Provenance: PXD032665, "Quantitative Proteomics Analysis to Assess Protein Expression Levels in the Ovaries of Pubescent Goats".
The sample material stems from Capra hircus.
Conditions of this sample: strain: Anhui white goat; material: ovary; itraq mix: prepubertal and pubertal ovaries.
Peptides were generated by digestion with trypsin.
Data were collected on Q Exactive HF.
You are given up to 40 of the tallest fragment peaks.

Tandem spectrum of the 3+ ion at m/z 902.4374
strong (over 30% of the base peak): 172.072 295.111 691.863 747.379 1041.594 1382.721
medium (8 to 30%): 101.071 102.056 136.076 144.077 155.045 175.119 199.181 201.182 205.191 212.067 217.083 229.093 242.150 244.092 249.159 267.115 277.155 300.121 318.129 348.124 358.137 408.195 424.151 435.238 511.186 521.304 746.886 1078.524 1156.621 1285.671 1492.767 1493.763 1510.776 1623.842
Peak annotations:
1382.721	y9+
691.863	y9++
172.072	b2+
1041.594	y6+
747.379	y10-NH3++
295.111	int(MY)
229.093	b3+
746.886	y10-H2O++
435.238	y3+
521.304	y6++
136.076	imm. Y
249.159	int(YL-CO)
277.155	int(YL)
267.115	int(MY-CO)
1510.776	y10+
212.067	b3-NH3+
102.056	imm. E
175.119	y1+
408.195	int(MYL)
1156.621	y7+
348.124	int(SEM)
1493.763	y10-NH3+
424.151	int(EMY)
1623.842	y11+
101.071	imm. Q
217.083	int(SE)
300.121	int(ETS-H2O)
144.077	a2+
242.150	int(IQ)
358.137	b4+
244.092	int(GGE)
511.186	int(SEMY)
155.045	b2-NH3+
318.129	int(ETS)
1492.767	y10-H2O+
1285.671	y8+
Proposed sequence: NGGETSEMYLIQPEDSSK[+304.2054]PYR (secure, 99%)
PTMs: an iTRAQ 8-plex tag on K18
Theoretical neutral mass: 2704.2957 Da
Error: -2.0 ppm
Intensity explained: 95%
Cleavages seen: 11 of 20
Order not fixed by the main ion series: N1-G2, T5-L10, S16-K18, P19-Y20